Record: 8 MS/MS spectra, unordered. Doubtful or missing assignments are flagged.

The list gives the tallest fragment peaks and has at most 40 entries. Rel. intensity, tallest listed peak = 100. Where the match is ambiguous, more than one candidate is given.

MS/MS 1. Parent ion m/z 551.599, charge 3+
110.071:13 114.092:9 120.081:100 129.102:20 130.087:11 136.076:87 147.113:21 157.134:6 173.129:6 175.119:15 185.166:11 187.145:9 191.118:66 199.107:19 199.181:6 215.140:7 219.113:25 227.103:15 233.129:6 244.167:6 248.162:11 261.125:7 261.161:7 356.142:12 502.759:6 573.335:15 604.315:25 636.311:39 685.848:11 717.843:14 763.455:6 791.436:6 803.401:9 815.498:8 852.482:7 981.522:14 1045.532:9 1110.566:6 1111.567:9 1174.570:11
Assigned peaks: 120.081: immonium F, 129.102: y1-H2O, 130.087: y1-NH3, 136.076: immonium Y, 147.113: y1, 187.145: int(LT-CO), 191.118: a2, 199.107: int(PE-CO), 215.140: int(LT), 219.113: b2, 227.103: int(PE), 233.129: int(YP-CO), 248.162: y2, 261.125: int(YP), 604.315: y11-CH4SO^2+, 636.311: y11^2+, 685.848: y12-CH4SO^2+, 717.843: y12^2+, 981.522: y9-CH4SO, 1045.532: y9, 1110.566: y10-CH4SO, 1174.570: y10
Candidate sequences:
  AFYPEEISSM(ox)VLTK plus a sodium ion in place of a proton (+21.982 Da), site not determined | 40%

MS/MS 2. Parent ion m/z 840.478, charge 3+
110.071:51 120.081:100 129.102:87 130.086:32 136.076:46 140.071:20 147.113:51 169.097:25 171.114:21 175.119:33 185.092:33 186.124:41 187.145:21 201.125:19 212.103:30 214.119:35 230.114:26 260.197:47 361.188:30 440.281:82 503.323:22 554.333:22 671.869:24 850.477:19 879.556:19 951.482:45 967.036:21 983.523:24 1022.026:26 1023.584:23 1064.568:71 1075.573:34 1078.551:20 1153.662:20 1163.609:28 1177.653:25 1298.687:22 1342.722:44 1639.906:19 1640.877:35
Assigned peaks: 120.081: immonium F, 175.119: y1, 186.124: a2, 212.103: int(GAT-H2O), 214.119: b2, 230.114: int(GAT), 361.188: b3, 440.281: y8^2+, 554.333: y10^2+, 879.556: y8, 967.036: y18^2+, 1023.584: y19^2+, 1153.662: y21^2+, 1640.877: b15
Candidate sequences:
  NVFIIGATN(deam)RPDIIDPAILRPGR | 35%

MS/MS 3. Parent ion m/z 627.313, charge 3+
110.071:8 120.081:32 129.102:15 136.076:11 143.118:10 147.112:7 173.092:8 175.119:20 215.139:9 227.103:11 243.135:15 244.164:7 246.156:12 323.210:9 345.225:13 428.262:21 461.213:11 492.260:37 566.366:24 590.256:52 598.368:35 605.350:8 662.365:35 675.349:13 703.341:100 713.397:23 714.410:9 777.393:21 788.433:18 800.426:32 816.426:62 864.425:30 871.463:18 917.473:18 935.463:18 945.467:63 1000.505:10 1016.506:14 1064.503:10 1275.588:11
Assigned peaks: 120.081: immonium F, 175.119: y1, 215.139: int(EI-CO), 243.135: int(EI), 246.156: y2, 345.225: y3, 428.262: y4-CH4SO, 461.213: b3, 492.260: y4, 590.256: b4, 598.368: y6-CH4SO, 605.350: y5, 662.365: y6, 675.349: a5, 703.341: b5, 713.397: y7-CH4SO, 777.393: y7, 788.433: a6, 800.426: y8-CH4SO, 816.426: b6, 864.425: y8, 871.463: y9-CH4SO, 917.473: a7, 935.463: y9, 945.467: b7, 1000.505: y10-CH4SO, 1016.506: b8, 1064.503: y10, 1275.588: b11
Candidate sequences:
  (ac)-RFDEILEASDGIM(ox)VAR | 80%

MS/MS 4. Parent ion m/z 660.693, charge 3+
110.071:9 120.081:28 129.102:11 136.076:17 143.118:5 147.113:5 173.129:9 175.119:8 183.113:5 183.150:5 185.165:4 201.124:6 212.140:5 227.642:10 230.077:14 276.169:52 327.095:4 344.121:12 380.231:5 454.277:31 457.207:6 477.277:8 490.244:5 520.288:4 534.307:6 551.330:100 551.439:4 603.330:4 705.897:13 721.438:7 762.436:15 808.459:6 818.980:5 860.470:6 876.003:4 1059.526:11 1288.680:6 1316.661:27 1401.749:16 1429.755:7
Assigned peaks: 120.081: immonium F, 173.129: int(LS-CO), 183.113: int(LS-H2O), 201.124: int(LS), 227.642: y4^2+, 230.077: b2, 276.169: y5^2+, 327.095: b3-NH3, 344.121: b3, 454.277: y4, 457.207: b4, 490.244: int(GRFE), 534.307: y5-NH3, 551.330: y5, 705.897: y13^2+, 721.438: y7, 762.436: y14^2+, 818.980: y15^2+, 876.003: y16^2+, 1059.526: b9, 1316.661: b12, 1401.749: a13, 1429.755: b13
Candidate sequences:
  DNNLLGRFELSGIPPAPR(me) | 45%

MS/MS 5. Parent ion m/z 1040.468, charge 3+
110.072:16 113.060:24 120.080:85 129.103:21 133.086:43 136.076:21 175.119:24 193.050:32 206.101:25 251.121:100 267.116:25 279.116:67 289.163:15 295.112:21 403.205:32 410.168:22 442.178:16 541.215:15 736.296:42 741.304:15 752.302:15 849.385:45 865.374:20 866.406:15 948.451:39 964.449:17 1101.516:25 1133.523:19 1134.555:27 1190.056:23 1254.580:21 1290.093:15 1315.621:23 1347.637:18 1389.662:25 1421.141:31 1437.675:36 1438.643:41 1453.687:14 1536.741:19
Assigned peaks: 110.072: immonium H, 120.080: immonium F, 175.119: y1, 251.121: a2, 279.116: b2, 289.163: y2, 403.205: y3, 541.215: b4, 736.296: y6, 741.304: b6, 849.385: y7, 948.451: y8, 1101.516: y20-CH4SO^2+, 1133.523: y20^2+, 1134.555: y10, 1190.056: y21^2+, 1254.580: y22^2+, 1290.093: y23^2+, 1421.141: y25^2+, 1437.675: y13, 1536.741: y14
Candidate sequences:
  MFFDAELSQM(ox)Q(deam)THVSDTSVVLSMDNNR | 50%
  MFFDAELSQ(deam)M(ox)QTHVSDTSVVLSMDNNR | 45%

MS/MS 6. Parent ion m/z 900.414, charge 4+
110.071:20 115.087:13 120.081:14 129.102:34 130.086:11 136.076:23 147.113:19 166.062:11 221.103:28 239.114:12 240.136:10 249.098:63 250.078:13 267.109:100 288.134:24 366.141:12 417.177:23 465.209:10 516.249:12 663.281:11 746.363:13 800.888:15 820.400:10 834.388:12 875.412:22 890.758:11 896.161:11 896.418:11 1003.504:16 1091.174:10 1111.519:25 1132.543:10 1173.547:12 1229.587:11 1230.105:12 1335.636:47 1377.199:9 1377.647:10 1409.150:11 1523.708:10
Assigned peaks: 110.071: immonium H, 120.081: immonium F, 129.102: y1-H2O, 130.086: y1-NH3, 136.076: immonium Y, 147.113: y1, 239.114: a2, 249.098: b2-H2O, 267.109: b2, 288.134: int(PW(kyn)), 417.177: int(PW(kyn)E), 516.249: int(PW(kyn)EV), 663.281: int(PW(kyn)EVM(ox)), 746.363: y7, 800.888: y14^2+, 875.412: y8, 890.758: y22^3+, 896.161: precursor-NH3^4+, 896.418: precursor-NH3^4+ isotope, 1003.504: y9, 1111.519: y27^3+, 1132.543: y10, 1229.587: y20^2+, 1335.636: y22^2+, 1409.150: y23^2+
Candidate sequences:
  EHPW(kyn)EVM(ox)PDLYFYRDPEEIEKEEQAAAEK | 35%

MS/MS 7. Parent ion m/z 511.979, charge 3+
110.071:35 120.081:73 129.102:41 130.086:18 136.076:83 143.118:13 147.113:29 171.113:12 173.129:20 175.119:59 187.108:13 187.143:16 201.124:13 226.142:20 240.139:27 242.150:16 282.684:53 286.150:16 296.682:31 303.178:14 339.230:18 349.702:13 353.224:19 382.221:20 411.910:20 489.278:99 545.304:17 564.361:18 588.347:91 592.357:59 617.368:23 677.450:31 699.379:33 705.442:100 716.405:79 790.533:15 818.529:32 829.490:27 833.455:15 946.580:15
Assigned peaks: 175.119: y1, 187.108: int(VS), 240.139: b4^2+, 242.150: int(LQ), 286.150: y2-NH3, 296.682: b5^2+, 303.178: y2, 349.702: y6-H2O^2+, 353.224: b6^2+, 382.221: b3, 489.278: y4, 564.361: a5, 588.347: y5, 592.357: b5, 677.450: a6, 699.379: y6-NH3, 705.442: b6, 716.405: y6, 790.533: a7, 818.529: b7, 829.490: y7, 946.580: b8
Candidate sequences:
  PRQPLLLQVSVQR | 99%
Bonds covered: 9 of 12; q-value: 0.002

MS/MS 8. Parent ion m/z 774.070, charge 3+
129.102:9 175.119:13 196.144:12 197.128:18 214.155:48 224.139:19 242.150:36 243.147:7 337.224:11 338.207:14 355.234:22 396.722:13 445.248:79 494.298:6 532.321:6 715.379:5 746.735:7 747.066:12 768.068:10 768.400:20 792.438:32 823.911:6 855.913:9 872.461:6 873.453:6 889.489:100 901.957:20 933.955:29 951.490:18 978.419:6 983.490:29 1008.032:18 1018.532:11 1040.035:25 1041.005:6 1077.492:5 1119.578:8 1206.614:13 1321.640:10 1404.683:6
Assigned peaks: 175.119: y1, 214.155: a2, 224.139: b2-H2O, 242.150: b2, 243.147: int(NK), 337.224: b3-H2O, 338.207: b3-NH3, 355.234: b3, 396.722: y6^2+, 445.248: y7^2+, 494.298: b5-NH3, 532.321: y4, 715.379: int(PPYSQK(me)), 768.068: precursor-H2O^3+, 768.400: precursor-NH3^3+, 792.438: y6, 823.911: y14-CH4SO^2+, 855.913: y14^2+, 872.461: y7-NH3, 889.489: y7, 901.957: y16-CH4SO^2+, 933.955: y16^2+, 951.490: y17-CH4SO^2+, 983.490: y17^2+, 1008.032: y18-CH4SO^2+, 1018.532: y8, 1040.035: y18^2+, 1119.578: y9, 1206.614: y10, 1321.640: y11, 1404.683: y12-CH4SO
Candidate sequences:
  QLIVGVNKM(ox)DSTEPPYSQK(me)R | 85%
Bonds covered: 12 of 19

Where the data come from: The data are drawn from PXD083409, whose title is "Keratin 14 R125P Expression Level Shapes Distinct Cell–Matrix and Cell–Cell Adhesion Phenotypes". Origin (species): Homo sapiens. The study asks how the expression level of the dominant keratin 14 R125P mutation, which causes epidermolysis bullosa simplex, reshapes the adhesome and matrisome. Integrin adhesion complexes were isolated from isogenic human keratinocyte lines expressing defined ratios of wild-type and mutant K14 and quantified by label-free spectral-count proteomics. Recorded for this sample: material: integrin adhesion complexes from keratinocytes; time: 72 h culture; extract: DTBP-crosslinked integrin adhesion complex isolation, in-gel trypsin digestion. Protease for the digest: trypsin. Tandem mass spectra were obtained on Q Exactive HF.